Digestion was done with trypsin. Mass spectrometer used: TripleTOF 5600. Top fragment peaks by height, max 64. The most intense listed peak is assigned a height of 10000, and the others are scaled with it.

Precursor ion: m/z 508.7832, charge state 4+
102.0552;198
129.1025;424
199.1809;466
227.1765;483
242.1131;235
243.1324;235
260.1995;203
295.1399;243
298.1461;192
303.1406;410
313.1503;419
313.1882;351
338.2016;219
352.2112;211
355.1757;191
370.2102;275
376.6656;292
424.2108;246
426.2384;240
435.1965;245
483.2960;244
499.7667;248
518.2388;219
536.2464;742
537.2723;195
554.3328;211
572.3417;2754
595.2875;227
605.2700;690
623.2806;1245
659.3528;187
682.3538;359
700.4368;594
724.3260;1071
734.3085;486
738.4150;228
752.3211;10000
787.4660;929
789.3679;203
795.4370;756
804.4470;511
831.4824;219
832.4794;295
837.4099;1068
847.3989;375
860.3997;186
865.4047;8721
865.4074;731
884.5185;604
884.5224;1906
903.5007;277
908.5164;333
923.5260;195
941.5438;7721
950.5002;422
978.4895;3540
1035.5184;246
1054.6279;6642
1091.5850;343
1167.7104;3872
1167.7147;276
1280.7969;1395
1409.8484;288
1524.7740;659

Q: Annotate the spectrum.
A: immonium E = 102.0552; y1-18 = 129.1025; int(II-28) = 199.1809; int(II) = 227.1765; int(GPS) = 242.1131; int(EI) = 243.1324; y2 = 260.1995; int(PSQ-18) = 295.1399; b2-17 = 303.1406; int(PSQ) = 313.1503; int(PSK) = 313.1882; y10(3+) = 352.2112; int(GPSK) = 370.2102; b6(2+) = 376.6656; int(PSQI) = 426.2384; b3 = 435.1965; b4-18 = 518.2388; b4 = 536.2464; y5-18 = 554.3328; y5 = 572.3417; a5 = 595.2875; b5-18 = 605.2700; b5 = 623.2806; y6 = 700.4368; a6 = 724.3260; b6-18 = 734.3085; b6 = 752.3211; y7 = 787.4660; a7 = 837.4099; b7-18 = 847.3989; b7 = 865.4047; y8 = 884.5185; y9-18 = 923.5260; y9 = 941.5438; a8 = 950.5002; b8 = 978.4895; y10 = 1054.6279; b9 = 1091.5850; y11 = 1167.7104; y12 = 1280.7969; y13 = 1409.8484

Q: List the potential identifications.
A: YRDTSEIILGPSKPSQIK - confident

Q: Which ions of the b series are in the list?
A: b3, b4, b5, b6, b7, b8 and b9.

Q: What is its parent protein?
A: Flagellum targeting protein kharon1 (Tb10.6k15.1500, Q38A80), residues 77 to 94.

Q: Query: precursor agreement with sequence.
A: Calculated m/z 508.7823 implies an error of +1.8 ppm.

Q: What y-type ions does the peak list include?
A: y2, y5, y6, y7, y8, y9, y10, y11, y12 and y13.